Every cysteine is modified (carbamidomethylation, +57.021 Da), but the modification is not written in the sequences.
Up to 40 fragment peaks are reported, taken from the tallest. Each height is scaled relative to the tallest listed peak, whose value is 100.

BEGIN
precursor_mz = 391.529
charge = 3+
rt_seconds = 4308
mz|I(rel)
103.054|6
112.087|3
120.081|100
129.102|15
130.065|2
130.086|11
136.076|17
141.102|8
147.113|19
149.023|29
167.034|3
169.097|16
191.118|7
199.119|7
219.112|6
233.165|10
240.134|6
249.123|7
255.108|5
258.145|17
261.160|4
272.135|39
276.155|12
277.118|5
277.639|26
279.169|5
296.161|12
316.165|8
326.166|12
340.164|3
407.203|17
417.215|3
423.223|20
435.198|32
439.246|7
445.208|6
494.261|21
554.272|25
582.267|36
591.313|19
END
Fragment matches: 147.11 -> y1 | 276.16 -> y2 | 423.22 -> y3 | 494.26 -> y4 | 591.31 -> y5 | 296.16 -> y5^2 | 272.14 -> b2 | 435.20 -> b3 | 582.27 -> b4 | 340.16 -> b5^2 | 129.10 -> y1-H2O | 130.09 -> y1-NH3 | 258.15 -> y2-H2O | 130.07 -> y2-NH3^2 | 255.11 -> b2-NH3 | 407.20 -> a3 | 554.27 -> a4 | 141.10 -> int(PA-CO) | 169.10 -> int(PA) | 191.12 -> int(AF-CO) | 219.11 -> int(AF) | 249.12 -> int(FE-CO) | 277.12 -> int(FE) | 316.17 -> int(FPA) | 445.21 -> int(PAFE) | 112.09 -> Imm-R-NH3 | 120.08 -> Imm-F | 136.08 -> Imm-Y
Candidates, best first:
1. N(deam)RYFPAFEK (99%)
Modifications: deamidation on N1
Formula: C56H77N13O15
Calculated mass: 1171.5662 Da
Order not shown by the fragments: N1-R2

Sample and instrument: The sample was prepared from Homo sapiens. The sample: method: Q Exactive, LC-MS/MS. Proteins were cut into peptides with trypsin. Fragmentation = HCD.